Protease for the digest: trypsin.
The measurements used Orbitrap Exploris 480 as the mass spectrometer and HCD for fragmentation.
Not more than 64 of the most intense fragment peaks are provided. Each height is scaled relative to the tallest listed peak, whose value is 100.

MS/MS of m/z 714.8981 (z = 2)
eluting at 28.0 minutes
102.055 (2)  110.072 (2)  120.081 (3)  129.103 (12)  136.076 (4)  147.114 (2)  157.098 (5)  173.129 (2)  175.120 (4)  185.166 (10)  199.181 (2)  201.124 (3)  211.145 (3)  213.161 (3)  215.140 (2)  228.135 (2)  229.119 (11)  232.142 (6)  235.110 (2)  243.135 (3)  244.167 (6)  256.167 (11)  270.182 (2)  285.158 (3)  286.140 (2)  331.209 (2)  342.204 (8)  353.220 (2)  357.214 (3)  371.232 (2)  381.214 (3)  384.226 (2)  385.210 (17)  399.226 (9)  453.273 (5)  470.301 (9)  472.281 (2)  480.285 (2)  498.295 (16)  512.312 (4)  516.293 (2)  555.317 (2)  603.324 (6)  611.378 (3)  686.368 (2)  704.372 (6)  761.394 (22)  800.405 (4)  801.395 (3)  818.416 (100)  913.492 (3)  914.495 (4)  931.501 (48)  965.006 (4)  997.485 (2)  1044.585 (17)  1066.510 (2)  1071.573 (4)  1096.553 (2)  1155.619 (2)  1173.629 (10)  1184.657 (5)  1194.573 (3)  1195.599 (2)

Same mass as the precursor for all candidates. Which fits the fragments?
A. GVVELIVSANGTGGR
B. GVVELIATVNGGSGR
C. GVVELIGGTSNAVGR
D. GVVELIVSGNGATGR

Answer: C

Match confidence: firm
Fragment annotation:
- y1+, 175.120
- y2+, 232.142
- y3+, 331.209
- y5+, 516.293
- y6+, 603.324
- y7+, 704.372
- y8+, 761.394
- y9+, 818.416
- y10+, 931.501
- y11+, 1044.585
- y12+, 1173.629
- b2+, 157.098
- b3+, 256.167
- b4+, 385.210
- b5+, 498.295
- b6+, 611.378
- y7-H2O+, 686.368
- y9-H2O+, 800.405
- y9-NH3+, 801.395
- y12-H2O+, 1155.619
- b5-H2O+, 480.285
- a2+, 129.103
- a4+, 357.214
- a5+, 470.301
- internal VE-CO, 201.124
- internal EL-CO, 215.140
- internal IGG, 228.135
- internal VE, 229.119
- internal EL, 243.135
- internal NAV, 285.158
- internal VEL, 342.204
- Imm-E, 102.055